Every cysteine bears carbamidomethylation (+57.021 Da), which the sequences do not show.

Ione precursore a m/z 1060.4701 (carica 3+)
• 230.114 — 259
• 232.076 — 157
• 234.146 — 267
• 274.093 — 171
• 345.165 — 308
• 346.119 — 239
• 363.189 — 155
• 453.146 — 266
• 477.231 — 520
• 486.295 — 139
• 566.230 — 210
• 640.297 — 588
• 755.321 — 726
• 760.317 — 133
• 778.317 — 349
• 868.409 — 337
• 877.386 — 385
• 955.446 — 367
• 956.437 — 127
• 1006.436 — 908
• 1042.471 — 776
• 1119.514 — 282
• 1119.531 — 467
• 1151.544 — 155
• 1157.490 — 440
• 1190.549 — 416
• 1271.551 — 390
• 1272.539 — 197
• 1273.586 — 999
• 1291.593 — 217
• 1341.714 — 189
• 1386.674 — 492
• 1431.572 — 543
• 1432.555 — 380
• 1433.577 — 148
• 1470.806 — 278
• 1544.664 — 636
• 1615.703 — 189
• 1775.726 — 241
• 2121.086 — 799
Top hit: CGQFDGLVELATICALCNDSSLDYNESK (prob. 99%)
Calculated monoisotopic mass: 3178.3893 Da
Precursor mass error: -0.3 ppm
Cleavages seen: 21 of 27
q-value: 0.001
Source protein: Calcium-transporting ATPase (atp2a1, Q642Z0)
Organism: Danio rerio
Order taken from the database: C1-Q3, F4-L7, S27-K28
Peak assignments: 234.15 (y(2)), 363.19 (y(3)), 477.23 (y(4)), 640.30 (y(5)), 755.32 (y(6)), 868.41 (y(7)), 955.45 (y(8)), 1042.47 (y(9)), 1157.49 (y(10)), 1271.55 (y(11)), 1431.57 (y(12)), 1544.66 (y(13)), 1615.70 (y(14)), 1775.73 (y(15)), 346.12 (b(3)), 778.32 (b(7)), 877.39 (b(8)), 1006.44 (b(9)), 1119.51 (b(10)), 1190.55 (b(11)), 1291.59 (b(12)), 230.11 (y(4)-18^2), 760.32 (b(7)-18), 1273.59 (b(12)-18), 1386.67 (b(13)-18), 232.08 (internal CA)

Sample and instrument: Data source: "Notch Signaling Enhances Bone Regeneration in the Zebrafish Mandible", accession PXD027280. The sample comes from Danio rerio. Sample conditions: material: regenerating mandible tissue. Cleaved with trypsin. Instrument of acquisition: Q Exactive HF. Where isotope peaks gave a fragment's charge, it was converted to its singly charged m/z.